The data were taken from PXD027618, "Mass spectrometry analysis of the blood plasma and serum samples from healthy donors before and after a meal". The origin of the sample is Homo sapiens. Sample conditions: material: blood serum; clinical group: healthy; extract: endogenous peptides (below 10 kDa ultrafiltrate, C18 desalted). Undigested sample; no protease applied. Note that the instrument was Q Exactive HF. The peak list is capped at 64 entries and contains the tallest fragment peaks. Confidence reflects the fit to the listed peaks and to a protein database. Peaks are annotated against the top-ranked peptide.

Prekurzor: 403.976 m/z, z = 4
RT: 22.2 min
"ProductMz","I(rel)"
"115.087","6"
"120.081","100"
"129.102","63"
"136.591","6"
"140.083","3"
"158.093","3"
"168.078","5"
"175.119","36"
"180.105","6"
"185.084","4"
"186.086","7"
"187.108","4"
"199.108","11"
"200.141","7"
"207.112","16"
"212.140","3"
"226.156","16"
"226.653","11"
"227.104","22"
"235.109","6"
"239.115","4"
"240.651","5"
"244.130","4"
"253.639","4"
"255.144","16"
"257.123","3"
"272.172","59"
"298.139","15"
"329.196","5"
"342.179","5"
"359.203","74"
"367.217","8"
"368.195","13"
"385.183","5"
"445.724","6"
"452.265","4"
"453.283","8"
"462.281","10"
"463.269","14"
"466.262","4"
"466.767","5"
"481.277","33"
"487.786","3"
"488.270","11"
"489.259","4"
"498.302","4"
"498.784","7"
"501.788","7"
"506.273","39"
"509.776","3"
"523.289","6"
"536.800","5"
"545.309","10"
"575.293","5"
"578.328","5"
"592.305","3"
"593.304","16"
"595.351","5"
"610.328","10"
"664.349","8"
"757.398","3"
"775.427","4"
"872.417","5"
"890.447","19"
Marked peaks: y1 = 175.119, y2 = 272.172, y2(2+) = 136.591, y3 = 359.203, y3(2+) = 180.105, y4 = 506.273, y4(2+) = 253.639, y5 = 593.304, y6 = 664.349, y8 = 890.447, y8(2+) = 445.724, y9(2+) = 509.776, b2 = 186.086, b3 = 257.123, b5 = 498.302, b6 = 595.351, y2-NH3 = 255.144, y3-NH3 = 342.179, y4-H2O = 488.270, y5-H2O = 575.293, y8-H2O = 872.417, b2-H2O = 168.078, b3-H2O = 239.115, b4-NH3 = 368.195, b5-NH3 = 481.277, b5-H2O(2+) = 240.651, b6-NH3 = 578.328, b9-NH3(2+) = 466.767, b10-H2O(2+) = 501.788, b11-H2O(2+) = 545.309, a2 = 158.093, internal-PE-CO = 199.108, internal-AK = 200.141, internal-SF-CO = 207.112, internal-PK = 226.156, internal-PE = 227.104, internal-SF = 235.109, internal-PEA = 298.139, internal-PKPEA = 523.289, imm F = 120.081
Top candidate: QGAKIPKPEASFSPR (prob. 0.99)
Modified residues: none
Chemical formula: C72H117N21O21
Share of listed intensity explained: 76%
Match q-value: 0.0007
Source protein: Inter-alpha-trypsin inhibitor heavy chain H4 (ITIH4, Q14624)
Protein positions: 630-644
Taxon: Homo sapiens
Order taken from the database: Q1-G2, K4-I5, P8-E9